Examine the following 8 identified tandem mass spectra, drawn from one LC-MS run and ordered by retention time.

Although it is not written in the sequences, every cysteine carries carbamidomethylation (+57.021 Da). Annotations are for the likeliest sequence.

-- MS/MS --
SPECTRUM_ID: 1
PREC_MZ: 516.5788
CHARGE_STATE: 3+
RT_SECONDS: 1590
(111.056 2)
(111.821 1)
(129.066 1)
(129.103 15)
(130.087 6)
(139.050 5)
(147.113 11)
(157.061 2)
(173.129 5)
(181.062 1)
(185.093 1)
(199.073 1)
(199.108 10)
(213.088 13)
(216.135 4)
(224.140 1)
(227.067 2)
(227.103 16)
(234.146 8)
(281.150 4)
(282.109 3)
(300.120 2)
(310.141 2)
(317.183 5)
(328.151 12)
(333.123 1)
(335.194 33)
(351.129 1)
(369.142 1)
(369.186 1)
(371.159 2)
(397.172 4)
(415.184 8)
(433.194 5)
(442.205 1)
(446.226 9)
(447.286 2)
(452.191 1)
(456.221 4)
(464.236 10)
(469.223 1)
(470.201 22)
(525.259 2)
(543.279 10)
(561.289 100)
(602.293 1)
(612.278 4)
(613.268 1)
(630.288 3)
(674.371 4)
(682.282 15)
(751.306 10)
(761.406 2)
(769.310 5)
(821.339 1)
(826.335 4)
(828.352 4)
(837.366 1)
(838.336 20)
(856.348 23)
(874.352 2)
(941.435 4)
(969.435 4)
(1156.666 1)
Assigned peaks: y1 = 147.113, y2 = 234.146, y3 = 335.194, y4 = 464.236, y5 = 561.289, y5²⁺ = 281.150, y6 = 674.371, y7 = 761.406, b8 = 874.352, y1-H2O = 129.103, y1-NH3 = 130.087, y2-H2O = 216.135, y3-H2O = 317.183, y4-H2O = 446.226, y5-H2O = 543.279, b2-H2O = 227.067, b4-H2O = 470.201, b6-H2O = 682.282, b7-H2O = 769.310, b8-H2O = 856.348, b9-H2O = 969.435, int(PD-CO) = 185.093, int(PE-CO) = 199.108, int(PD) = 213.088, int(PE) = 227.103, int(PDS-H2O) = 282.109, int(PDS) = 300.120, int(PET-H2O) = 310.141, int(PET) = 328.151, int(RPD) = 369.186, int(PETS) = 415.184, int(N[+0.9840]SRP) = 456.221
Call: EN[+0.9840]SRPDSSLPETSK
Assignment confidence: 0.99
Alternative assignments: -
Mods: deamidation on N2
Mass error: +2.2 ppm
Matched intensity: 79%
Protein match: DNA repair protein XRCC4 (XRCC4, Q13426)
Precursor neutral mass: 1546.715 Da

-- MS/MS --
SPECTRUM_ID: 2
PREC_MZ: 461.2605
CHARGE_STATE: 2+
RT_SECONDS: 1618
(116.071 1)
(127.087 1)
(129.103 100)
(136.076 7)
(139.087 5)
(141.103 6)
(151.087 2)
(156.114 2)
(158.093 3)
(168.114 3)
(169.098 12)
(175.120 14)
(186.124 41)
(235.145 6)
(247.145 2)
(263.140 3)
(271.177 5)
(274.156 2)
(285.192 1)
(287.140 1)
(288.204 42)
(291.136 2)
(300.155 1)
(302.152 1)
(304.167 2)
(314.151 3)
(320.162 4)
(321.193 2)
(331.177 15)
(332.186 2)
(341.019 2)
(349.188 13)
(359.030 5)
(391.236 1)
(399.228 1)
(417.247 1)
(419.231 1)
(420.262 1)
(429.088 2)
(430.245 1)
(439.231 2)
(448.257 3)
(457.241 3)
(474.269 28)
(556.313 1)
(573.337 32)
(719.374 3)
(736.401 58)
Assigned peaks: y1 = 175.120, y2 = 288.204, y3 = 417.247, y4 = 474.269, y5 = 573.337, y6 = 736.401, b2 = 186.124, b3 = 349.188, b4 = 448.257, y1-NH3 = 158.093, y2-NH3 = 271.177, y4-NH3 = 457.241, y5-NH3 = 556.313, y6-NH3 = 719.374, b2-H2O = 168.114, b2-NH3 = 169.098, b3-H2O = 331.177, b4-H2O = 430.245, a3 = 321.193, a4 = 420.262, int(YV-CO) = 235.145, int(YV) = 263.140, int(GEL) = 300.155, int(YVG) = 320.162, int(KYV) = 391.236, int(VGEL) = 399.228, imm Y = 136.076
Call: GKYVGELR
Assignment confidence: 0.99
Alternative assignments: -
Mods: none
Mass error: -1.6 ppm
Matched intensity: 67%
Protein match: DNA repair protein XRCC4 (XRCC4, Q13426)
Precursor neutral mass: 920.506 Da

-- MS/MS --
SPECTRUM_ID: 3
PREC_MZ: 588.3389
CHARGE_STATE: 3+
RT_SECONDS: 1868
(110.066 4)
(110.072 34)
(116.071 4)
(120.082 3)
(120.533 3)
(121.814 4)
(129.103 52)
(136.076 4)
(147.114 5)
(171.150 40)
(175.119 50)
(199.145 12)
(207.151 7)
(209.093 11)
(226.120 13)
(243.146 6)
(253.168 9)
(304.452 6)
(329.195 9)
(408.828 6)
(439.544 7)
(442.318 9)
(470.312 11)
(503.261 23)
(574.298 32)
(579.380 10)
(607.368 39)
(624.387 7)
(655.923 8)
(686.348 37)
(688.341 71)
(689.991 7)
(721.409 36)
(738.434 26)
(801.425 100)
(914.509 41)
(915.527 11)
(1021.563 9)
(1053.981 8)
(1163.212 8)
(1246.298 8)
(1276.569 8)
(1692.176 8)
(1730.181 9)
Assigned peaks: y1 = 175.119, y4 = 503.261, y5 = 574.298, y6 = 688.341, y7 = 801.425, y8 = 914.509, b4 = 470.312, b5 = 607.368, b6 = 721.409, b2-NH3 = 253.168, a4 = 442.318, int(NK) = 243.146, imm H = 110.072
Call: IRSLHNKLLNAAQER
Assignment confidence: 0.99
Alternative assignments: -
Mods: none
Mass error: -0.8 ppm
Matched intensity: 56%
Protein match: DNA repair protein XRCC4 (XRCC4, Q13426)
Precursor neutral mass: 1761.995 Da

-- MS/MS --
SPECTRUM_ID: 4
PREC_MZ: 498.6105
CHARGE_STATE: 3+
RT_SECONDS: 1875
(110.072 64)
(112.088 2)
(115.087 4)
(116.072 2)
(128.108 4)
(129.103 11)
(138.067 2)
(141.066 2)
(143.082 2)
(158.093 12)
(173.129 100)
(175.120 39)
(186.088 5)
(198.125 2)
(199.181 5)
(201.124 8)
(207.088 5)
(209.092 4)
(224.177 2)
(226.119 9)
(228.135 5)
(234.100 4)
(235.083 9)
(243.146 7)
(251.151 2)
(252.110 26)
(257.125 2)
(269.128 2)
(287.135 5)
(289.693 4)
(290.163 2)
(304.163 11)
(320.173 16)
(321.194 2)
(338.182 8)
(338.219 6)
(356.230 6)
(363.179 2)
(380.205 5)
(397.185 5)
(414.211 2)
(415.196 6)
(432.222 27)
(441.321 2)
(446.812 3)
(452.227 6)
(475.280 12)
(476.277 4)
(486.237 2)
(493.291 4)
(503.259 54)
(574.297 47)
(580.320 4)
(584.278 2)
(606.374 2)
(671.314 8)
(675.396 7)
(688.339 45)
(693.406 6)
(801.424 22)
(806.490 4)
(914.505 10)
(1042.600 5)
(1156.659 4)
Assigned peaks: y1 = 175.120, y2 = 304.163, y3 = 432.222, y4 = 503.259, y5 = 574.297, y6 = 688.339, y7 = 801.424, y8 = 914.505, y9 = 1042.600, b2 = 201.124, b3 = 338.182, b4 = 452.227, b5 = 580.320, b6 = 693.406, b7 = 806.490, y1-NH3 = 158.093, y2-NH3 = 287.135, y3-H2O = 414.211, y3-NH3 = 415.196, y4-NH3 = 486.237, y6-NH3 = 671.314, b3-H2O = 320.173, b6-H2O = 675.396, a2 = 173.129, int(AA-CO) = 115.087, int(AA) = 143.082, int(NA) = 186.088, int(LN) = 228.135, int(NK) = 243.146, int(LH) = 251.151, int(HN) = 252.110, int(NAA) = 257.125, int(NKL) = 356.230, int(HNK) = 380.205, int(LHNK) = 493.291, imm H = 110.072, imm R-NH3 = 112.088
Call: SLHNKLLNAAQER
Assignment confidence: 0.99
Alternative assignments: -
Mods: none
Mass error: -0.9 ppm
Matched intensity: 84%
Protein match: DNA repair protein XRCC4 (XRCC4, Q13426)
Precursor neutral mass: 1492.810 Da

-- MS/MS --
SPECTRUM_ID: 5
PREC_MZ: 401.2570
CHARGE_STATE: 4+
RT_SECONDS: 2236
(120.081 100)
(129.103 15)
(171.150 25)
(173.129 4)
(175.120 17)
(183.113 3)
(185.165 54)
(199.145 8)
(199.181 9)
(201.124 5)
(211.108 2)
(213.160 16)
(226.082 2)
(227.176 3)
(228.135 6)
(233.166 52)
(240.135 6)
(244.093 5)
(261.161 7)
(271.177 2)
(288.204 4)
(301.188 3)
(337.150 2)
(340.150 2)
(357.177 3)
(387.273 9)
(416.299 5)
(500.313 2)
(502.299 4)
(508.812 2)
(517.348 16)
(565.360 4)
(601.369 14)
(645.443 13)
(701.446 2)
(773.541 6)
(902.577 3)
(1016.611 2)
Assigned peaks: y1 = 175.120, y2 = 288.204, y3 = 416.299, y4 = 517.348, y5 = 645.443, y6 = 773.541, y6²⁺ = 387.273, y7 = 902.577, y8²⁺ = 508.812, y9²⁺ = 565.360, b2 = 261.161, y2-NH3 = 271.177, a2 = 233.166, int(LV-CO) = 185.165, int(IL-CO) = 199.181, int(LV) = 213.160, int(NE-H2O) = 226.082, int(IL) = 227.176, int(LN) = 228.135, int(NE) = 244.093, int(LNE) = 357.177, imm F = 120.081
Call: FILVLNEKKTKIR
Assignment confidence: 0.99
Alternative assignments: -
Mods: none
Mass error: -2.5 ppm
Matched intensity: 77%
Protein match: DNA repair protein XRCC4 (XRCC4, Q13426)
Precursor neutral mass: 1600.999 Da

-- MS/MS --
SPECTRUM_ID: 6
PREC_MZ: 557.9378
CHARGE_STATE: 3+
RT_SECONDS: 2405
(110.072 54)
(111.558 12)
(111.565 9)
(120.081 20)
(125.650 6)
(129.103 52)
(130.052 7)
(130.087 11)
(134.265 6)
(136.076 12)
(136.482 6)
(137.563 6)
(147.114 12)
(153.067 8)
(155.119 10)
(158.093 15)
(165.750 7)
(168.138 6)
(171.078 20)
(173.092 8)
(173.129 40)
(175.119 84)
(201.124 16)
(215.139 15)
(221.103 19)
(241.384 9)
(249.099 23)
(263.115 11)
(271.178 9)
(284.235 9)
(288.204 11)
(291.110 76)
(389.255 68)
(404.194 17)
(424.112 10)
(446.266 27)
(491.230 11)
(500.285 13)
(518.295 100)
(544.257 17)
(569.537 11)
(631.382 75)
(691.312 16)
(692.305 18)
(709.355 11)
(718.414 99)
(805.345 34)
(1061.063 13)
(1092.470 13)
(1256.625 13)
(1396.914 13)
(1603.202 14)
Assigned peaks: y1 = 175.119, y2 = 288.204, y3 = 389.255, y4 = 518.295, y5 = 631.382, y6 = 718.414, y1-NH3 = 158.093, y2-NH3 = 271.178, y4-H2O = 500.285, b2-H2O = 291.110, b3-H2O = 404.194, b4-H2O = 491.230, b6-H2O = 691.312, b7-H2O = 805.345, int(IS-CO) = 173.129, int(IS) = 201.124, int(TL) = 215.139, imm H = 110.072
Call: [+42.0106]-EHISAENMSLETLR
Assignment confidence: 0.90
Alternative assignments: -
Mods: acetylation on the N-terminus
Mass error: -1.1 ppm
Matched intensity: 62%
Protein match: DNA repair protein XRCC4 (XRCC4, Q13426)
Precursor neutral mass: 1670.792 Da

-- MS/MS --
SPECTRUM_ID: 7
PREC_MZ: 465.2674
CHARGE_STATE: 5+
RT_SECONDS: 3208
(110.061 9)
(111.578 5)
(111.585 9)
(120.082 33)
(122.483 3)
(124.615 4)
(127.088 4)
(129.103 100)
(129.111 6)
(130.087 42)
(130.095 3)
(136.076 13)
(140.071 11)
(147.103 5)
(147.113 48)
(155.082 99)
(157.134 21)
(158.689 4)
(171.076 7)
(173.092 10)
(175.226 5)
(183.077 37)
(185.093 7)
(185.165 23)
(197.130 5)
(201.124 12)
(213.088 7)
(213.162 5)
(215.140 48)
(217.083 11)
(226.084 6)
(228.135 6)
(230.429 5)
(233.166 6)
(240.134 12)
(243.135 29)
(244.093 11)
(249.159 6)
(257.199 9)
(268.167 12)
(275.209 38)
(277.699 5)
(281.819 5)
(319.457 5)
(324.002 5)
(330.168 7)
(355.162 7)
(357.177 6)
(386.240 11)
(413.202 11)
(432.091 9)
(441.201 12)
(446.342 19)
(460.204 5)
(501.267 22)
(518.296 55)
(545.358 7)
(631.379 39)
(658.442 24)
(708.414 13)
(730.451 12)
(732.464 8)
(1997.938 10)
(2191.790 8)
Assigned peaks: y1 = 147.113, y2 = 275.209, y4 = 518.296, y5 = 631.379, y6 = 730.451, y1-H2O = 129.103, y1-NH3 = 130.087, y2-H2O = 257.199, y3-H2O = 386.240, y4-NH3 = 501.267, b2-H2O = 183.077, a2 = 173.092, int(TDL) = 330.168, int(LNE) = 357.177, int(KRFI) = 545.358, imm F = 120.082, imm Y = 136.076
Call: EALETDLYKRFILVLNEKK
Assignment confidence: 0.90
Alternative assignments: -
Mods: none
Mass error: +0.5 ppm
Matched intensity: 47%
Protein match: DNA repair protein XRCC4 (XRCC4, Q13426)
Precursor neutral mass: 2321.301 Da

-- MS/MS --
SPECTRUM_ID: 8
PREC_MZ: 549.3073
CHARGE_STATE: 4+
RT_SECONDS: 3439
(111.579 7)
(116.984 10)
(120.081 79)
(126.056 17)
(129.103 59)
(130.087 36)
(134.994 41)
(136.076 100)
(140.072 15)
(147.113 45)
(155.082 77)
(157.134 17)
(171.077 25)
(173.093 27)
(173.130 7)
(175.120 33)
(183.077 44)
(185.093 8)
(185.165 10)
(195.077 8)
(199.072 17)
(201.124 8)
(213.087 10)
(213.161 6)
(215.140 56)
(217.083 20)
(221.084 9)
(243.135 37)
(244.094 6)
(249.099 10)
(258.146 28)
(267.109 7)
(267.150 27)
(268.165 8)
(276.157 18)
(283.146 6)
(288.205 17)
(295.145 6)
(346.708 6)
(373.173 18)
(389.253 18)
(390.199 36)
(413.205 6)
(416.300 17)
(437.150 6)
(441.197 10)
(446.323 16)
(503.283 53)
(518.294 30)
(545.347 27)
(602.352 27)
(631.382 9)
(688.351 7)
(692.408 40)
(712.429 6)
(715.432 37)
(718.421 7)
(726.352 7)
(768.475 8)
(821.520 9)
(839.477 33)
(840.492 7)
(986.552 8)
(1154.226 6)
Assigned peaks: y1 = 147.113, y2 = 276.157, y3 = 390.199, y4 = 503.283, y5 = 602.352, y6 = 715.432, y12²⁺ = 768.475, y1-H2O = 129.103, y1-NH3 = 130.087, y2-H2O = 258.146, y3-NH3 = 373.173, b2-H2O = 183.077, a2 = 173.093, imm F = 120.081, imm Y = 136.076
Call: EALETDLYKRFILVLNEK
Assignment confidence: 0.90
Alternative assignments: -
Mods: none
Mass error: -2.0 ppm
Matched intensity: 43%
Protein match: DNA repair protein XRCC4 (XRCC4, Q13426)
Precursor neutral mass: 2193.200 Da

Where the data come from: Biological source: Homo sapiens. Cleaved with trypsin. Fragmentation method: HCD.